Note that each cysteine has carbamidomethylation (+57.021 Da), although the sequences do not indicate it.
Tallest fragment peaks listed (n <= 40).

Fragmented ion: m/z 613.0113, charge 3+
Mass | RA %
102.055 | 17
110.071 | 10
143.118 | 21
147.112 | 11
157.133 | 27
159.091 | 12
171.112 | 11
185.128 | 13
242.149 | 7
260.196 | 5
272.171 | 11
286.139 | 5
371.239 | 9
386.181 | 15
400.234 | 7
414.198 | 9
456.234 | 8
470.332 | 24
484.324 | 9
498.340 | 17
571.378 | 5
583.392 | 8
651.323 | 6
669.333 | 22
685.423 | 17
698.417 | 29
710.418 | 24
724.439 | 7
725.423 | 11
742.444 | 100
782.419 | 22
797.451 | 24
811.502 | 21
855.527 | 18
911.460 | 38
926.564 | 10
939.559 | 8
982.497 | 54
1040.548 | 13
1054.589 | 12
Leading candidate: TFHPSVLEAIGNTPLIK, confident
Mods: none | Formula: C85H137N21O24 | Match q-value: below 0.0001 | Order not fixed by the main ion series: T1-H3, P4-V6, P14-L15
What each peak is:
102.055 Imm-E
110.071 Imm-H
147.112 y_1
157.133 int. AI-CO
185.128 int. AI
242.149 int. AIG
260.196 y_2
386.181 b_3
456.234 b_8++
470.332 y_4
571.378 y_5
651.323 b_6-H2O
669.333 b_6
685.423 y_6
724.439 y_7-H2O
725.423 y_7-NH3
742.444 y_7
782.419 b_7
855.527 y_8
911.460 b_8
926.564 y_9
982.497 b_9
Likely interfering peptide: GLDGAIDVIVPR [z=2] - b_2 171.112, y_2 272.171, b_3 286.139, y_3 371.239, b_5 414.198, y_4 484.324, y_5 583.392, y_6 698.417, y_7 811.502, y_9 939.559, y_10 1054.589

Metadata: The digest was prepared with trypsin. Mass spectrometer: Orbitrap Exploris 480. Fragmentation method: HCD.